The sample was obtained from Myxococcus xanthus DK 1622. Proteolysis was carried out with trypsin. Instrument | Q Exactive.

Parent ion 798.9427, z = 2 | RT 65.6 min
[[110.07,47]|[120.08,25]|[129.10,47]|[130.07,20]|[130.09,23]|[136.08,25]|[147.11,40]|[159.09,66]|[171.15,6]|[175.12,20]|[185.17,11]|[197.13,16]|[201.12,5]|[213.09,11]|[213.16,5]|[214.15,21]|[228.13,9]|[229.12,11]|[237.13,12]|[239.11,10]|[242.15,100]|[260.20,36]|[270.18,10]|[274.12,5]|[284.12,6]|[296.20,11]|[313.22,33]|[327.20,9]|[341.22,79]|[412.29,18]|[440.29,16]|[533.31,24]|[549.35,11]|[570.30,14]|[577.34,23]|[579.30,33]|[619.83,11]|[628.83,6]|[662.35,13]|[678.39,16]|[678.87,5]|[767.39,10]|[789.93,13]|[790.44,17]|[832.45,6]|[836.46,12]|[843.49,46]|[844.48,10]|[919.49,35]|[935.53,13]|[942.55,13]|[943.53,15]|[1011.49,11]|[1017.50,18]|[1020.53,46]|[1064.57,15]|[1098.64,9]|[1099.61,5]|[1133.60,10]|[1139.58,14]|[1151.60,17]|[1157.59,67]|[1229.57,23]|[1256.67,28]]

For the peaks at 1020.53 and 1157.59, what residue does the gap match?
Observed 137.06, residue mass 137.06, matched to histidine (H).

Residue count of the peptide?
15 amino acid residues.

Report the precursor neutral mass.
Neutral mass = 2 × (m/z − 1.00728) = 1595.871 Da.

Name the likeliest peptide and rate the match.
  AGIVVHTSAVESWLK, probability 99%

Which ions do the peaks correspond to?
  242.15 b3
  341.22 b4
  1157.59 y10
  159.09 Imm-W
  129.10 y1-H2O
  110.07 Imm-H
  1020.53 y9
  147.11 y1
  260.20 y2
  919.49 y8
  579.30 y10++
  313.22 a4
  1256.67 y11
  533.31 y4
  577.34 b6
  130.09 y1-NH3
  214.15 a3
  412.29 a5
  1151.60 b12
  440.29 b5
  1064.57 b11
  1139.58 y10-H2O
  570.30 y10-H2O++
  662.35 y5
  935.53 b10
  789.93 parent-H2O++
  237.13 int. VH
  836.46 b9
  619.83 y11-H2O++
  229.12 int. VE
  549.35 a6
  185.17 int. IV-CO
  239.11 int. HT
  1133.60 b12-H2O
  270.18 int. GIV
  832.45 y7
  628.83 y11++
  274.12 int. SW
  201.12 int. VE-CO
  213.16 int. IV

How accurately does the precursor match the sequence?
Theory gives m/z 798.9408; the error is then +2.3 ppm.

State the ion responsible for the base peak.
m/z 242.15 is identified as b3, representing the first 3 residues (AGI), charge 1+.